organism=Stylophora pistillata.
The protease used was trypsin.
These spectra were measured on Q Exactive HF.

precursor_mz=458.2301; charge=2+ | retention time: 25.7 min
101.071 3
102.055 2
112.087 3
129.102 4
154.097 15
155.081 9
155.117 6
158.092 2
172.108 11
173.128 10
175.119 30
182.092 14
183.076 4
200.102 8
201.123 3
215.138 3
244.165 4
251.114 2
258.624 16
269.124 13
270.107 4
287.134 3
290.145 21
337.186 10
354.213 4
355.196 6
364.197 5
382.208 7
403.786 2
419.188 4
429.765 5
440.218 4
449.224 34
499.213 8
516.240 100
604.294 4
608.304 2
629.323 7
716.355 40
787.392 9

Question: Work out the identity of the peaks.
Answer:
- y1 +R, 175.119
- y2 +N[Deamidated], 290.145
- y3 +E, 419.188
- y4 +P, 516.240
- y4^2+, 258.624
- y5 +I, 629.323
- y6 +S, 716.355
- y7 +A, 787.392
- b2 +QA, 200.102
- b3 +S, 287.134
- y1-NH3, 158.092
- y4-NH3, 499.213
- b2-H2O, 182.092
- b2-NH3, 183.076
- b3-H2O, 269.124
- b3-NH3, 270.107
- b4-H2O, 382.208
- b6-H2O, 608.304
- a1, 101.071
- a2, 172.108
- precursor-H2O^2+, 449.224
- int. SI-CO, 173.128
- int. SI, 201.123
- imm. E, 102.055
- imm. R-NH3, 112.087

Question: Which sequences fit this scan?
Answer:
* QASIPEN[Deamidated]R, probability 0.99